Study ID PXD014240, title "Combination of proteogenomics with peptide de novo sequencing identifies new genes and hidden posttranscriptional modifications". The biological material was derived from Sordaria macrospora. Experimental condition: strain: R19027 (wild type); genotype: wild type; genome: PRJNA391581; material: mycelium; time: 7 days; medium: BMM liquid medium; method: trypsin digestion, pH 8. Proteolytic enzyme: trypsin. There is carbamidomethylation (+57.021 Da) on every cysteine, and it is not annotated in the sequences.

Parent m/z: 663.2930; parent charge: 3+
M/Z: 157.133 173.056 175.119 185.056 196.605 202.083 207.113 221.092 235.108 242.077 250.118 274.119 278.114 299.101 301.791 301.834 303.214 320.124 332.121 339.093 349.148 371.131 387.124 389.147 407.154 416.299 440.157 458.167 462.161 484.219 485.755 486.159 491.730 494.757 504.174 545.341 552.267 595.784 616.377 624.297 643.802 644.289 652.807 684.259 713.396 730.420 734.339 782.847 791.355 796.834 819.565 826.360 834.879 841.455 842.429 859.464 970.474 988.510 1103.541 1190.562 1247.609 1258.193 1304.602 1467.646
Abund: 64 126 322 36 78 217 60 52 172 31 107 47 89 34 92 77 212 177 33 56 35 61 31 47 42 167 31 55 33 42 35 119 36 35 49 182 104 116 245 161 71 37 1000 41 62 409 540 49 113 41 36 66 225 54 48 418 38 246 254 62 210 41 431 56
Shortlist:
  GDFSNYGGSDEENAEIKR	near certain
Modifications: none | Chemical formula: C82H122N24O34 | Monoisotopic mass: 1986.8555 Da | Precursor mass error: +0.8 ppm | Share of listed intensity explained: 83% | From protein: Pre-mRNA-processing factor 39 (SMACR_04574, A0A8S9A5R6) | Protein positions: 2-19 | Organism: Sordaria macrospora | Measured neutral mass: 1986.857 Da
Labelled peaks:
m/z 175.119: y1
m/z 303.214: y2
m/z 416.299: y3
m/z 545.341: y4
m/z 616.377: y5
m/z 730.420: y6
m/z 859.464: y7
m/z 988.510: y8
m/z 494.757: y8++
m/z 1103.541: y9
m/z 552.267: y9++
m/z 1190.562: y10
m/z 595.784: y10++
m/z 624.297: y11++
m/z 1304.602: y12
m/z 652.807: y12++
m/z 734.339: y13++
m/z 791.355: y14++
m/z 834.879: y15++
m/z 173.056: b2
m/z 320.124: b3
m/z 407.154: b4
m/z 684.259: b6
m/z 713.396: y6-NH3
m/z 841.455: y7-H2O
m/z 842.429: y7-NH3
m/z 485.755: y8-H2O++
m/z 643.802: y12-H2O++
m/z 644.289: y12-NH3++
m/z 782.847: y14-NH3++
m/z 826.360: y15-NH3++
m/z 389.147: b4-H2O
m/z 504.174: b5-NH3
m/z 202.083: internal SN
m/z 207.113: internal FS-CO
m/z 221.092: internal YG
m/z 235.108: internal FS
m/z 250.118: internal NY-CO
m/z 278.114: internal NY
m/z 349.148: internal FSN